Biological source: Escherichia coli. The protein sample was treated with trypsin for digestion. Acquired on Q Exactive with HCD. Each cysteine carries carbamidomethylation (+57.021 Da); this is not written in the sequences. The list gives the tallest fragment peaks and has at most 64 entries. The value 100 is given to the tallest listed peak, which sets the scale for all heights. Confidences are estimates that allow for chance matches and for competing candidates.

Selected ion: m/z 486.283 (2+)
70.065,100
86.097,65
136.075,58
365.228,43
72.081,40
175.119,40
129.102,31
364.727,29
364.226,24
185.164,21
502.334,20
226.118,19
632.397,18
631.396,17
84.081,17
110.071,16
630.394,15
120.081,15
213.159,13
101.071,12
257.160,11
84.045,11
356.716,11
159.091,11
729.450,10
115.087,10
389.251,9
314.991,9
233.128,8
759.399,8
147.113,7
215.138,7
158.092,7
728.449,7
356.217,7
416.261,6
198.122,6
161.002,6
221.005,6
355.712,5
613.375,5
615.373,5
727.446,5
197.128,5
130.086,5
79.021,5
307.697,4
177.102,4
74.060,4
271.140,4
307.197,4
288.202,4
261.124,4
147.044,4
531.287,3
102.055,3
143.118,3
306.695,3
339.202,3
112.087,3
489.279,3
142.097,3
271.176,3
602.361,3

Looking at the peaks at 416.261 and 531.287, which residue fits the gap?
They sit 115.026 apart, and that matches aspartate (D) (residue mass 115.027).

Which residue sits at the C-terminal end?
R, arginine.

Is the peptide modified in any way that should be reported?
No, none to report.

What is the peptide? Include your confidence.
VLEVDLQR
Estimated confidence: 90%

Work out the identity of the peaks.
- 86.10: immonium L/I
- 72.08: immonium V
- 175.12: y1
- 185.16: a2
- 213.16: b2
- 101.07: immonium Q
- 84.05: immonium E-18
- 759.40: y6
- 158.09: y1-17
- 416.26: y3
- 531.29: y4
- 102.06: immonium E
- 112.09: immonium R-17

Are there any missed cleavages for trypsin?
It has none.